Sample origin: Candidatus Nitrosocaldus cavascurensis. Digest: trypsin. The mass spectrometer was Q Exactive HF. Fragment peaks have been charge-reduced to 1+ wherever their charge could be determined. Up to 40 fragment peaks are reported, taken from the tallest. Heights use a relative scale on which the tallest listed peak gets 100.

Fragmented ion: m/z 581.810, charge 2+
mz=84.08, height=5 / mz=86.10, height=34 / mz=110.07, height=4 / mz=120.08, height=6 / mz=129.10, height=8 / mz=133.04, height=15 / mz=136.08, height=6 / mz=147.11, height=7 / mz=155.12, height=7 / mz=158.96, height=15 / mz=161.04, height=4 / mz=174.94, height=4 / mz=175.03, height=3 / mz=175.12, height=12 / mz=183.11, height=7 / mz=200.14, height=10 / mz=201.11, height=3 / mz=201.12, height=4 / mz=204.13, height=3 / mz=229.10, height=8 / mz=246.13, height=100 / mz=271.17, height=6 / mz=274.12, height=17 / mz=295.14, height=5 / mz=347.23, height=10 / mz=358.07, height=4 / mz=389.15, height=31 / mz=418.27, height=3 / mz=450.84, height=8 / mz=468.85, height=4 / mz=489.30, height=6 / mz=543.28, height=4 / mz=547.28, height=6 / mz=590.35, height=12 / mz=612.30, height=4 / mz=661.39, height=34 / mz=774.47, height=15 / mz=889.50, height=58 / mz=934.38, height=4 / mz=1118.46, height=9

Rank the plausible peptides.
C[Carbamidomethyl]IDIATAASIK
Confidence: firm, 99%
Also possible: none close

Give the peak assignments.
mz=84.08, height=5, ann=imm. K-NH3 / mz=86.10, height=34, ann=imm. L/I / mz=110.07, height=4, ann=? / mz=120.08, height=6, ann=? / mz=129.10, height=8, ann=y1-H2O+ / mz=133.04, height=15, ann=a1+ / mz=136.08, height=6, ann=? / mz=147.11, height=7, ann=y1+ / mz=155.12, height=7, ann=? / mz=158.96, height=15, ann=? / mz=161.04, height=4, ann=? / mz=174.94, height=4, ann=? / mz=175.03, height=3, ann=? / mz=175.12, height=12, ann=? / mz=183.11, height=7, ann=int SI-H2O / mz=200.14, height=10, ann=? / mz=201.11, height=3, ann=? / mz=201.12, height=4, ann=int SI / mz=204.13, height=3, ann=? / mz=229.10, height=8, ann=? / mz=246.13, height=100, ann=a2+ / mz=271.17, height=6, ann=? / mz=274.12, height=17, ann=b2+ / mz=295.14, height=5, ann=? / mz=347.23, height=10, ann=y3+ / mz=358.07, height=4, ann=? / mz=389.15, height=31, ann=b3+ / mz=418.27, height=3, ann=y4+ / mz=450.84, height=8, ann=? / mz=468.85, height=4, ann=? / mz=489.30, height=6, ann=y5+ / mz=543.28, height=4, ann=? / mz=547.28, height=6, ann=? / mz=590.35, height=12, ann=y6+ / mz=612.30, height=4, ann=? / mz=661.39, height=34, ann=y7+ / mz=774.47, height=15, ann=y8+ / mz=889.50, height=58, ann=y9+ / mz=934.38, height=4, ann=? / mz=1118.46, height=9, ann=?

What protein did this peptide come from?
K(+)-insensitive pyrophosphate-energized proton pump (hppA, A0A2K5AQX4), residues 559 to 569.

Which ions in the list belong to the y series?
y1, y3, y4, y5, y6, y7, y8 and y9.

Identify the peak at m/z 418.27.
m/z 418.27 = y4+; the last 4 residues (ASIK), charge 1+.